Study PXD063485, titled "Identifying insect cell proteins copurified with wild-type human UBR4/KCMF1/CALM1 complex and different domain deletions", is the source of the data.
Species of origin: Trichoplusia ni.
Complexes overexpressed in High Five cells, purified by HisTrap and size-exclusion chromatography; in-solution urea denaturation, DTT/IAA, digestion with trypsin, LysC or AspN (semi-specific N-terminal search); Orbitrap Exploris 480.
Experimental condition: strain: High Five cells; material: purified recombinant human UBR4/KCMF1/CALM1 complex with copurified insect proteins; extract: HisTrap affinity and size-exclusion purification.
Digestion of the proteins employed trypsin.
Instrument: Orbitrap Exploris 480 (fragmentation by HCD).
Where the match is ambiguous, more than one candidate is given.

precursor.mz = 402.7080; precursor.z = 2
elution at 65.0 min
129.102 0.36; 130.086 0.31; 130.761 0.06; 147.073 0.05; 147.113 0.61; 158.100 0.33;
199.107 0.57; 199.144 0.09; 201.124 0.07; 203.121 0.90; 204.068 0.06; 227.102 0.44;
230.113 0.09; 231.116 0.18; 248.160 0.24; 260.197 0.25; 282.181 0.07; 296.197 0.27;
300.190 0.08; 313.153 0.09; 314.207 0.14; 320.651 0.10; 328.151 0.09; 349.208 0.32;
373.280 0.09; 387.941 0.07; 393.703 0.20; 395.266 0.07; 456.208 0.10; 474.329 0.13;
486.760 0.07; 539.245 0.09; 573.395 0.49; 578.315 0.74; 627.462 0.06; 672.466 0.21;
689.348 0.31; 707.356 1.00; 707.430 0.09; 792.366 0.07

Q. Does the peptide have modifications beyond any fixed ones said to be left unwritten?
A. None to report.

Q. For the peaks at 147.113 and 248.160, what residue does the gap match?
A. Observed difference: 101.047. Matching residue: threonine (T). Residue mass: 101.048.

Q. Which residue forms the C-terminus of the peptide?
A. K, lysine.

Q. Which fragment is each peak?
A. 129.102 -> y(1)-H2O, 130.086 -> y(1)-NH3, 147.113 -> y(1), 199.107 -> a(2), 227.102 -> b(2), 230.113 -> internal-TQ, 248.160 -> y(2), 328.151 -> b(3), 349.208 -> y(3), 393.703 -> precursor-H2O^2, 456.208 -> b(4), 539.245 -> b(5)-H2O, 578.315 -> y(5), 689.348 -> y(6)-H2O, 707.356 -> y(6)

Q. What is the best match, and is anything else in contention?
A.
1. PETQTTK - 0.99

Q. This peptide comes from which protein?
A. Protein purity of essence (LOC113494523, A0A7E5VK81), residues 159 to 165.